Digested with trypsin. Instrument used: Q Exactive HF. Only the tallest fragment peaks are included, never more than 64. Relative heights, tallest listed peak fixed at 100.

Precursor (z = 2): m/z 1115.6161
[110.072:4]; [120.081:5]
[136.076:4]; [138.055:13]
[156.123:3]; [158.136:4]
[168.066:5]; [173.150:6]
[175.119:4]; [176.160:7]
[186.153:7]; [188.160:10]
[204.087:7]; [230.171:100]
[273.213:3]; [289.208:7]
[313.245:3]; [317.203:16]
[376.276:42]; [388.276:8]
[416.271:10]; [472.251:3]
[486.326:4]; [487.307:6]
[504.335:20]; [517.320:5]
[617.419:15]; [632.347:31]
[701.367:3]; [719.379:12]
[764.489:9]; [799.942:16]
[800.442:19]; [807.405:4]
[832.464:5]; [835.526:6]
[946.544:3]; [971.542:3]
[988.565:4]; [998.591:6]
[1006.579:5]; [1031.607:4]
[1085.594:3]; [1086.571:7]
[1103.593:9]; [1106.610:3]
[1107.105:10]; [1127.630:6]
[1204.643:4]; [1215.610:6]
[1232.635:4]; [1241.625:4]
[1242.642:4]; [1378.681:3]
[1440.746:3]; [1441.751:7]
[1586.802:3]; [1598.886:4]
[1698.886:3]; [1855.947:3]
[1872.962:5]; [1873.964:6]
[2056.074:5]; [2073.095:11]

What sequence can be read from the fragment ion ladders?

Charge 2+ and m/z 1115.6161 put the neutral mass of the precursor at 2229.218 Da.

y ions in order from the C-terminus, measured from water plus a proton (19.018):
y1 376.276: +357.258 = K(+229.16)
y2 504.335: +128.059 = Q
y3 617.419: +113.084 = L/I
y4 764.489: +147.070 = F
y5 835.526: +71.037 = A
y6 998.591: +163.065 = Y
y7 1127.630: +129.039 = E
y 1598.886: +471.256 = a stretch of undetermined residues
The last y ion falls 631.34 short of MH+, which corresponds to a stretch of undetermined residues

Take a proton (1.007) as the start and read the b series from the N-terminus:
b1 317.203: +316.196 = S with the terminal +229.16
b2 416.271: +99.068 = V
b3 517.320: +101.049 = T
b4 632.347: +115.027 = D
b5 719.379: +87.032 = S
b6 832.464: +113.085 = L/I
b7 988.565: +156.101 = R
b8 1103.593: +115.028 = D
b9 1232.635: +129.042 = E

[TMT6plex]-SVTDSIRDEYAFLQK[TMT6plex] is the matched peptide, and its calculated mass is 2229.205 Da. Note that the steps do not separate L from I.

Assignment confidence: confident
Ions assigned: {"376.276": "y1", "504.335": "y2", "617.419": "y3", "764.489": "y4", "835.526": "y5", "998.591": "y6", "1127.630": "y7", "1598.886": "y11", "799.942": "y11 2+", "317.203": "b1", "416.271": "b2", "517.320": "b3", "632.347": "b4", "719.379": "b5", "832.464": "b6", "988.565": "b7", "1103.593": "b8", "1232.635": "b9", "807.405": "b12 2+", "486.326": "y2-H2O", "487.307": "y2-NH3", "701.367": "b5-H2O", "971.542": "b7-NH3", "1086.571": "b8-NH3", "1215.610": "b9-NH3", "1378.681": "b10-NH3", "289.208": "a1", "388.276": "a2", "1204.643": "a9", "1106.610": "prec-H2O 2+", "1107.105": "prec-NH3 2+", "472.251": "int(DSIR)", "120.081": "imm. F", "136.076": "imm. Y", "230.171": "intact tag", "800.442": "y11 2+ isotope"}